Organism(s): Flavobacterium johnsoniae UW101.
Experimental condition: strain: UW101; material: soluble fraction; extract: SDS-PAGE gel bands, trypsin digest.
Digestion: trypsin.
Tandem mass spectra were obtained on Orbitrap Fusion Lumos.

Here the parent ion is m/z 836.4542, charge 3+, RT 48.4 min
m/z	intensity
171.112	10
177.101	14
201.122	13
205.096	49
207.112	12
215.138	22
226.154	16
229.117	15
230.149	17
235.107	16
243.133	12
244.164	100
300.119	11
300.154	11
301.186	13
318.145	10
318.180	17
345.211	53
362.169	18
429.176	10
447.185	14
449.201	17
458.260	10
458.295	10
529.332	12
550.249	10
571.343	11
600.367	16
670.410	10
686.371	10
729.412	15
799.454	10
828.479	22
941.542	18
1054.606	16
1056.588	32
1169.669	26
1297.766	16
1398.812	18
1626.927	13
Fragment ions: y_2 at 244.164; y_3 at 345.211; y_4 at 458.295; y_5 at 529.332; y_6 at 600.367; y_7 at 729.412; y_8 at 828.479; y_10 at 1056.588; y_11 at 1169.669; y_12 at 1297.766; y_13 at 1398.812; y_15 at 1626.927; b_2 at 205.096; b_3 at 318.180; y_2-H2O at 226.154; a_2 at 177.101; GI internal at 171.112; DI-CO internal at 201.122; SF-CO internal at 207.112; IT internal at 215.138; DI internal at 229.117; TK internal at 230.149; SF internal at 235.107; IE internal at 243.133; GIE internal at 300.154; FVD internal at 362.169; SFVD internal at 449.201; DITK internal at 458.260
Peptide matches:
1. FGIETSFVDITKLDIVEAAITPK (99%)
Molecular formula: C116H187N25O36 | Monoisotopic mass: 2506.3571 Da | Mass error: -6.5 ppm | Explained intensity: 81% | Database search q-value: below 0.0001 | Species: Flavobacterium johnsoniae | Observed mass: 2506.341 Da